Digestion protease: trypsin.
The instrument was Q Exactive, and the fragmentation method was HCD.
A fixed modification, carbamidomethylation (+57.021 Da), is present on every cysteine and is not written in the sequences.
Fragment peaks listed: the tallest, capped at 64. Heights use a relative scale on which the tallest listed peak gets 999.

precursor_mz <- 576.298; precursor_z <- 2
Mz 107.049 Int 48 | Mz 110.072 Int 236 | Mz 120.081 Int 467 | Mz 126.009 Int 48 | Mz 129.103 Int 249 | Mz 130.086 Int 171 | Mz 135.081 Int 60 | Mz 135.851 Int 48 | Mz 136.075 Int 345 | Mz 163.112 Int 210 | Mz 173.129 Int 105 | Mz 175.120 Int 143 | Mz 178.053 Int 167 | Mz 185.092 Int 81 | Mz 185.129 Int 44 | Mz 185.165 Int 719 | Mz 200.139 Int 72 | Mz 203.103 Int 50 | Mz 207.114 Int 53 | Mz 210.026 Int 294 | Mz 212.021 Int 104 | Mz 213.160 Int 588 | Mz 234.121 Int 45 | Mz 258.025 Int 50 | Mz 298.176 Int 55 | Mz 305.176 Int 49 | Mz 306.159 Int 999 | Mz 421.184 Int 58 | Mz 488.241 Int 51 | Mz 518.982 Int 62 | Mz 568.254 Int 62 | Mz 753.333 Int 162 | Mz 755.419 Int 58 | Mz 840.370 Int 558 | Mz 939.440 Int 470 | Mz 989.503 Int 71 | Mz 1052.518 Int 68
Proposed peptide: VLVSGQFN(+0.98)MR
Confidence: 0.99
Explained intensity: 60%
Bond coverage: 8 of 9
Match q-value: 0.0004
Order not shown by the fragments: G5-Q6
Peaks accounted for:
* 175.120 = y1
* 306.159 = y2
* 421.184 = y3
* 568.254 = y4
* 753.333 = y6
* 840.370 = y7
* 939.440 = y8
* 1052.518 = y9
* 213.160 = b2
* 185.165 = a2
* 120.081 = immonium F